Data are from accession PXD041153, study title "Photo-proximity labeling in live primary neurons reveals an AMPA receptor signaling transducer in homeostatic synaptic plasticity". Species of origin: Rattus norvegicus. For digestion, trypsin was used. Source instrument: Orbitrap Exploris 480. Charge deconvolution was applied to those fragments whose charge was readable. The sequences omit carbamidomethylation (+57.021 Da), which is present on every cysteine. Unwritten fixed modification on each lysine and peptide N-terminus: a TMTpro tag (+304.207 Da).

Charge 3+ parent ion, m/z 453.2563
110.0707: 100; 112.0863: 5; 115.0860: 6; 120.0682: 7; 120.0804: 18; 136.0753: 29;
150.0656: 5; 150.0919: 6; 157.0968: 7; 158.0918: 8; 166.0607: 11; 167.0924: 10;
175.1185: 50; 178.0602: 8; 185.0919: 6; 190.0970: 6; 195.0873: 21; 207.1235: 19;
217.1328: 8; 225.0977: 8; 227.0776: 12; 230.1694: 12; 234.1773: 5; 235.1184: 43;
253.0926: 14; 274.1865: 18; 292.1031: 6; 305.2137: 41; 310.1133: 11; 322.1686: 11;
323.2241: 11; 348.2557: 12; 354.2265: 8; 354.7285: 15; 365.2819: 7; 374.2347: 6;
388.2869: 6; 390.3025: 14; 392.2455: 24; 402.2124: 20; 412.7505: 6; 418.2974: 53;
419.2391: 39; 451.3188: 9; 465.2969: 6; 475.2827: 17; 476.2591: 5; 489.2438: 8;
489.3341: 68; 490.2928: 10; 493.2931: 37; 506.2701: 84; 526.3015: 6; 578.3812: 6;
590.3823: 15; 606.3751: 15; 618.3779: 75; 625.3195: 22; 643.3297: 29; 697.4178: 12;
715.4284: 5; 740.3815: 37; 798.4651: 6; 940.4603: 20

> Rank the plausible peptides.
- LAEPHSPFR [confident]

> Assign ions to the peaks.
110.0707 = Imm-H, 506.2701 = y4, 618.3779 = b3, 489.3341 = b2, 418.2974 = b1, 175.1185 = y1, 235.1184 = int(PH), 305.2137 = tag ion, 419.2391 = y3, 740.3815 = y6, 643.3297 = y5, 625.3195 = y5-H2O, 402.2124 = y3-NH3, 940.4603 = y8, 207.1235 = int(PH-CO), 120.0804 = Imm-F, 590.3823 = a3, 390.3025 = a1, 697.4178 = b4-H2O, 322.1686 = y5++, 158.0918 = y1-NH3, 225.0977 = int(HS), 489.2438 = y4-NH3, 157.0968 = int(SP-CO), 185.0919 = int(SP), 715.4284 = b4, 112.0863 = Imm-R-NH3

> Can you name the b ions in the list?
b1, b2, b3 and b4.

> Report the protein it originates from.
Protocadherin-8 (Pcdh8, D3ZE55), residues 174 to 182.

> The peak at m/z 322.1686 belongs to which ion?
Peak m/z 322.1686 -> y5++: the last 5 residues (HSPFR), charge 2+.